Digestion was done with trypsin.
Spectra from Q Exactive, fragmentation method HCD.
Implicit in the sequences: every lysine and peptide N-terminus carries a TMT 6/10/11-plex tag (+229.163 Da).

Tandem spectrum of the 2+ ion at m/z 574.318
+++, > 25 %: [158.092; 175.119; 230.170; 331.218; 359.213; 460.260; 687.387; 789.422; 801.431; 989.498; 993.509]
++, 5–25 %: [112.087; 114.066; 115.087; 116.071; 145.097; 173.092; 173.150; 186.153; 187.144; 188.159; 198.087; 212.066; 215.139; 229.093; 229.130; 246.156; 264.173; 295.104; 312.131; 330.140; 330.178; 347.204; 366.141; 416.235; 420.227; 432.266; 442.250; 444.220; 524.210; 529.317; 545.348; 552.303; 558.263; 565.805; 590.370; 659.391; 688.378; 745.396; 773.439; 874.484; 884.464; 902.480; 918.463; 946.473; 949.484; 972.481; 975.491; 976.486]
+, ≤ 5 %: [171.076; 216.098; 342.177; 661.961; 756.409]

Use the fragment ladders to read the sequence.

A precursor at m/z 574.318 with charge 2+ means a neutral mass of 1146.621 Da.

Here is the y series, read from the C-terminus and starting from water plus a proton (19.018):
y1 175.119: +156.101 = R
y2 246.156: +71.037 = A
y3 347.204: +101.048 = T
y(n) 688.378: +341.174 = a stretch that the mass alone does not identify
y(n) 789.422: +101.044 = T
Mass difference, last y ion to MH+: 358.21 = E with the terminal +229.16

b series | from N-terminus | start H+ (1.007):
b1 359.213: +358.206 = E with the terminal +229.16
b2 460.260: +101.047 = T
b4 687.387: +227.127 = maybe A + R, or L/I + N, or Q + V; order not shown
b5 801.431: +114.044 = N
b6 902.480: +101.049 = T
Whole peptide (MH+, less water) minus the last b ion: 227.14 = maybe A + R, or L/I + N, or Q + V; order not shown

These singly charged ions give only part of the sequence: ET[227.127]NTAR.

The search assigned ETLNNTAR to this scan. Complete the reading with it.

- LN: calculated 227.127, observed 227.127
The peptide's calculated mass is 1146.620 Da.

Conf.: 0.99
Fragment ions:
immonium R-NH3	112.087
internal TA-CO	145.097
y1-NH3	158.092
internal TA	173.092
y1	175.119
internal TL-CO	187.144
internal NT-H2O	198.087
internal TL	215.139
internal NT	216.098
internal NN	229.093
y2-NH3	229.130
cleaved tag	230.170
y2	246.156
internal NNT-H2O	312.131
internal NNT	330.140
y3-NH3	330.178
a1	331.218
internal LNN	342.177
y3	347.204
b1	359.213
a2	432.266
b2-H2O	442.250
y4-NH3	444.220
b2	460.260
a3	545.348
y5-NH3	558.263
precursor-NH3++	565.805
a4	659.391
b4	687.387
y6	688.378
a5	773.439
y7	789.422
b5	801.431
a6	874.484
b6-H2O	884.464
b6	902.480